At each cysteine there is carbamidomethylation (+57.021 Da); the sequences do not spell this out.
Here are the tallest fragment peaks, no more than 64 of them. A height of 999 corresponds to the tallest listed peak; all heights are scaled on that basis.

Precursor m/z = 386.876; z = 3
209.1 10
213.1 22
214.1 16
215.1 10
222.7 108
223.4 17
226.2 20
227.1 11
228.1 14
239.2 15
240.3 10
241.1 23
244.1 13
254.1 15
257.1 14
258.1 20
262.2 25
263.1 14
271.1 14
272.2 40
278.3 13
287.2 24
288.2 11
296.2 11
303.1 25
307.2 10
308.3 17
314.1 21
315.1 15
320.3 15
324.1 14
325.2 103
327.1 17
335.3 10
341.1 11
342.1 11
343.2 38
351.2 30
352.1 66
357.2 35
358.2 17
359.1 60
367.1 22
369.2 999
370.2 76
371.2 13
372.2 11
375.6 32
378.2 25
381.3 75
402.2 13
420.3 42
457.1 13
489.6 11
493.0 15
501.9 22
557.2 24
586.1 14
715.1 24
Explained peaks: 222.7 y3^2+; 420.3 y6^2+; 303.1 b2-NH3; 287.2 y4^2+
Peptide candidates:
* YRHEELRR - 99%
Modified residues: none; Chemical formula: C49H79N19O14; Matched intensity: 8%; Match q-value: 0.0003; Neutral mass: 1157.606 Da; Order taken from the database: Y1-R2, H3-E4, L6-R8

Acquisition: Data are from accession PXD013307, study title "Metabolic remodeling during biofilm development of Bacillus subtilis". Biological source: Bacillus subtilis subsp. subtilis NCIB 3610 = ATCC 6051 = DSM 10. Conditions of this sample: strain: NCIB 3610; material: pellicle biofilm cells; time: 28 h. Cleaved with trypsin. Note that fragmentation was by HCD. Fragment masses are of low resolution, good to about 0.5 m/z.